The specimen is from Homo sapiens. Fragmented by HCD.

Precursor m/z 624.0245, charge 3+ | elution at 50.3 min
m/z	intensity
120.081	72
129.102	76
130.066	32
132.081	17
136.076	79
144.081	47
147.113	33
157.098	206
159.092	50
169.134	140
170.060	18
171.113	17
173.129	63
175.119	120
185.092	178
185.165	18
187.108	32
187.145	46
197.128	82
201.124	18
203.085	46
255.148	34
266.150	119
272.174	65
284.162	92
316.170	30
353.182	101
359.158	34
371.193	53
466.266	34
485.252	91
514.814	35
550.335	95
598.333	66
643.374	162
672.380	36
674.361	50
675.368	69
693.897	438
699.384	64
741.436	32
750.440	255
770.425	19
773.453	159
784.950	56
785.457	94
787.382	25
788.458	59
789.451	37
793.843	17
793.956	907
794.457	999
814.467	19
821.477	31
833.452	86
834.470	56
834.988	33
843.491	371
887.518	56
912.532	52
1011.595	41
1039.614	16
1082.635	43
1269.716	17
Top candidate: SPVSITWAVRPLTLSSR (almost certain)
Mods: none
Chemical formula: C84H140N24O24
Calculated monoisotopic mass: 1869.0472 Da
Cleavages seen: 9 of 16
Protein: Kallikrein-11 (KLK11, Q9UBX7)
Position in protein: 150-166
Annotation: a2 (157.098); immonium W (159.092); internal PV-CO (169.134); internal AV (171.113); internal SI-CO (173.129); y1 (175.119); b2 (185.092); internal VS (187.108); internal PV (197.128); internal SI (201.124); b3-H2O (266.150); b3 (284.162); b4-H2O (353.182); b4 (371.193); b5-H2O (466.266); y9^2+ (514.814); y10^2+ (550.335); y11^2+ (643.374); y12^2+ (693.897); y13-H2O^2+ (741.436); y13^2+ (750.440); y7 (773.453); y14-H2O^2+ (784.950); y14-H2O^2+ isotope (785.457); y14^2+ (793.956); y14^2+ isotope (794.457); y15^2+ (843.491); y8-NH3 (912.532); y9-NH3 (1011.595); y10-NH3 (1082.635)